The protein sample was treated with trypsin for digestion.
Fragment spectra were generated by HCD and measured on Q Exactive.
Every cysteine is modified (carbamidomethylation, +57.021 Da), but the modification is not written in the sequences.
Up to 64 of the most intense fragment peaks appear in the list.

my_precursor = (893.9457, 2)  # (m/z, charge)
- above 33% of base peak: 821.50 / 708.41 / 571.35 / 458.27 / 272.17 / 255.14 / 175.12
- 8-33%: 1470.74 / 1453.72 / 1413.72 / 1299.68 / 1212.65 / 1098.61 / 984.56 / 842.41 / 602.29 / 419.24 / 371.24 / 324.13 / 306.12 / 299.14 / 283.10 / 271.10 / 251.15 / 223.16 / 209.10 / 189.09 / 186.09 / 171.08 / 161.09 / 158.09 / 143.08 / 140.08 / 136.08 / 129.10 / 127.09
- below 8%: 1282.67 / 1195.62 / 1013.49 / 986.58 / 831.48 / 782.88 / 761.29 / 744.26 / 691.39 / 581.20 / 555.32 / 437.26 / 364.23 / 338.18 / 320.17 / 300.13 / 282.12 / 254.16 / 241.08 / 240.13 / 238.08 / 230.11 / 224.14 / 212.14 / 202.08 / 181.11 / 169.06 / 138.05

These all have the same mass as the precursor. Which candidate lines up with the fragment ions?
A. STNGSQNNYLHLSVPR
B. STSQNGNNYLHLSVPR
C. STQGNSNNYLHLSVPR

Candidate C, STQGNSNNYLHLSVPR.

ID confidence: high, 99%
Explained peaks:
175.12,y1
272.17,y2
371.24,y3
458.27,y4
571.35,y5
708.41,y6
821.50,y7
984.56,y8
1098.61,y9
1212.65,y10
1299.68,y11
1413.72,y12
1470.74,y13
189.09,b2
158.09,y1-NH3
254.16,y2-H2O
255.14,y2-NH3
691.39,y6-NH3
1195.62,y10-NH3
1453.72,y13-NH3
171.08,b2-H2O
299.14,b3-H2O
161.09,a2
186.09,internal QG
202.08,internal NS
223.16,internal LH-CO
230.11,internal TQ
251.15,internal LH
300.13,internal QGN
320.17,internal HLS-H2O
338.18,internal HLS
364.23,internal LHL
136.08,imm(Y)